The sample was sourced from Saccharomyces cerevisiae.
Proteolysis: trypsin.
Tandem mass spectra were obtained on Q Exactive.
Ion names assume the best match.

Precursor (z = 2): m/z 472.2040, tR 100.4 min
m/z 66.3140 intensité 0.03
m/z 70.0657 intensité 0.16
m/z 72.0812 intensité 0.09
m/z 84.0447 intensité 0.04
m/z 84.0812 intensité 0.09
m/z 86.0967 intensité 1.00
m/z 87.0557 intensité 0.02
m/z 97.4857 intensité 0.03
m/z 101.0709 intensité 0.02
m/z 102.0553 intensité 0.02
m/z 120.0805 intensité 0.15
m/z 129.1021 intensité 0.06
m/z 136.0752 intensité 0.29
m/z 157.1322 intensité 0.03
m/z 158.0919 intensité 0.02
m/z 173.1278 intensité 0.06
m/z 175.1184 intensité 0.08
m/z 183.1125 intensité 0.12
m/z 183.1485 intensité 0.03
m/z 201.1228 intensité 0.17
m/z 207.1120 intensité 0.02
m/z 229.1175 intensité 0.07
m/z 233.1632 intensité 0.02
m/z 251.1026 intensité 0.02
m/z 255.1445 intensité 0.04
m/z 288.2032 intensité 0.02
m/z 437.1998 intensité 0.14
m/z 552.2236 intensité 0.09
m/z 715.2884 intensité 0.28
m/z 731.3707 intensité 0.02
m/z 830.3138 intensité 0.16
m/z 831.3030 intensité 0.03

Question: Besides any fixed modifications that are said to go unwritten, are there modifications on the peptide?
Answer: Yes, it bears methylthio (MMTS) blocking on C5.

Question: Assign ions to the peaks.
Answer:
immonium L/I 86.10
immonium Y 136.08
y1-NH3 158.09
y1 175.12
a2 201.12
b2 229.12
y2 288.20
y3 437.20
y4 552.22
y5 715.29
y6 830.31

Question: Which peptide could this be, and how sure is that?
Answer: LDYDC(mmts)LR (99%)

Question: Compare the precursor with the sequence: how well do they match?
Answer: By calculation the m/z is 472.2042, which means an error of -0.5 ppm.

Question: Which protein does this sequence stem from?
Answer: GDP-Man:Man(3)GlcNAc(2)-PP-Dol alpha-1,2-mannosyltransferase (ALG11, P53954), residues 501 to 507.

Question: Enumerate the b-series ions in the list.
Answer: b2.

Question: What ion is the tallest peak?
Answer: The annotation at m/z 86.0967 is immonium L/I, which stands for the immonium ion of leucine or isoleucine.